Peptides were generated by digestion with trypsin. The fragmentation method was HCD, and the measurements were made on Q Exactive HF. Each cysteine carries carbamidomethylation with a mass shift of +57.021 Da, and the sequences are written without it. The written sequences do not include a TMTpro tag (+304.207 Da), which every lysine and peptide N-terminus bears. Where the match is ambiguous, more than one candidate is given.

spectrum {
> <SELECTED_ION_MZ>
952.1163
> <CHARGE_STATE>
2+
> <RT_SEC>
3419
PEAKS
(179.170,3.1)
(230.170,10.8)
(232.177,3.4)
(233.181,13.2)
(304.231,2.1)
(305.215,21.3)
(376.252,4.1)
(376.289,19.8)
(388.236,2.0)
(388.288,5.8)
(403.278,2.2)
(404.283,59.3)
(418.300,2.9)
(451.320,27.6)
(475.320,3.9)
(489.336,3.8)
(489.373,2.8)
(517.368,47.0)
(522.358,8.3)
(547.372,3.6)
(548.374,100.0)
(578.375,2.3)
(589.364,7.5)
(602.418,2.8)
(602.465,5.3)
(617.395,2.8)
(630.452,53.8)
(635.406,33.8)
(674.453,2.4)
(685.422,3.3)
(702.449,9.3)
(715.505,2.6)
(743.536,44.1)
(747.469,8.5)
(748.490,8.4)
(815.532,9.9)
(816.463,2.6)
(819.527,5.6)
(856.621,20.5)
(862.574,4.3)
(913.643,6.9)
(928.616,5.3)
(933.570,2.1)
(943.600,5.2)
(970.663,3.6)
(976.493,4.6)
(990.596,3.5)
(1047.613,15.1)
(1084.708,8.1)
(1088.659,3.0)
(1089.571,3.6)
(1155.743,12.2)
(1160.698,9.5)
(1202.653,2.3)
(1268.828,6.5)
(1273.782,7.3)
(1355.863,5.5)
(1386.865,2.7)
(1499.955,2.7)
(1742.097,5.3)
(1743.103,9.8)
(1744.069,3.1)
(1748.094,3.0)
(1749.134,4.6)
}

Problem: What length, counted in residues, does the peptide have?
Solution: A total of 13 residues.

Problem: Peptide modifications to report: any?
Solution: No modifications to list.

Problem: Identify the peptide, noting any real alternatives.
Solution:
- VLILLGGNALSPK (0.99)

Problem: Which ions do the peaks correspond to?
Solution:
548.374 y2
404.283 b1
630.452 b3
517.368 b2
743.536 b4
635.406 y3
451.320 y1
305.215 cleaved tag
856.621 b5
376.289 a1
1047.613 y8
1155.743 b9
1160.698 y9
748.490 y4
1084.708 b8
1273.782 y10
913.643 b6
1268.828 b10
819.527 y5
1355.863 b11
943.600 prec-NH3++
970.663 b7
990.596 y7
685.422 y11-NH3++
617.395 y3-H2O
489.373 a2
1499.955 y12
1386.865 y11
933.570 y6
Likely interfering peptide: VANLLLCMYAK (2+), giving b2 475.320, y2 522.358, b3 589.364, b4 702.449, b5 815.532, y4 816.463, b6 928.616, y5 976.493, y6 1089.571